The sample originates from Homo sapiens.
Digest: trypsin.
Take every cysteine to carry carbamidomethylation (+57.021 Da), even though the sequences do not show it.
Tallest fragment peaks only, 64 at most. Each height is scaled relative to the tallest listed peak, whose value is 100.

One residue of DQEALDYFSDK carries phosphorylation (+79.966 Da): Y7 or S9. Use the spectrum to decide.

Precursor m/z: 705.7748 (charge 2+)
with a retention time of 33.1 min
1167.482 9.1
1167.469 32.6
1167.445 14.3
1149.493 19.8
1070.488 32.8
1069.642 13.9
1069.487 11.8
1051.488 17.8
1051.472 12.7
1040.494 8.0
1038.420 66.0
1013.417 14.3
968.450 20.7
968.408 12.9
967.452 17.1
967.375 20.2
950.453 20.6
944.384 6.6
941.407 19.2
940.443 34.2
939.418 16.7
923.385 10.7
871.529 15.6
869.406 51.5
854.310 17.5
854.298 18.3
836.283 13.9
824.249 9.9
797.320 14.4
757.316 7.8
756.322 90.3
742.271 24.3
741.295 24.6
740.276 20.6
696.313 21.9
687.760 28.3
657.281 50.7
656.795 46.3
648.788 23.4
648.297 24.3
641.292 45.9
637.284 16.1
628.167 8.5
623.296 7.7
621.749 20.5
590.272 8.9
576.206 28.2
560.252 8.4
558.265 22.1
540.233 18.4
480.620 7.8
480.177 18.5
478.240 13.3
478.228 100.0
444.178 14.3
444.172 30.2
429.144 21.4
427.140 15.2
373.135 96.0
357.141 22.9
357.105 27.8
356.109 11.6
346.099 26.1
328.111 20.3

The modification must be on S9, not on Y7, to fit y(3) at 429.144 and y(4) at 576.206. S9 is the site: DQEALDYFS(ph)DK.

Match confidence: 0.99
Peak annotations: y(4)-H3PO4 at 478.228; b(3) at 373.135; y(6)-H3PO4 at 756.322; y(8) at 1038.420; y(7)-H3PO4 at 869.406; precursor-H3PO4²⁺ at 656.795; y(5)-H3PO4 at 641.292; y(8)-H3PO4 at 940.443; y(9) at 1167.469; b(4) at 444.172; y(4) at 576.206; y(3) at 429.144; y(7) at 967.375; b(5)-NH3 at 540.233; y(6) at 854.298; b(4)-NH3 at 427.140; y(6)-H2O at 836.283; y(9)-H3PO4 at 1069.487; b(3)-NH3 at 356.109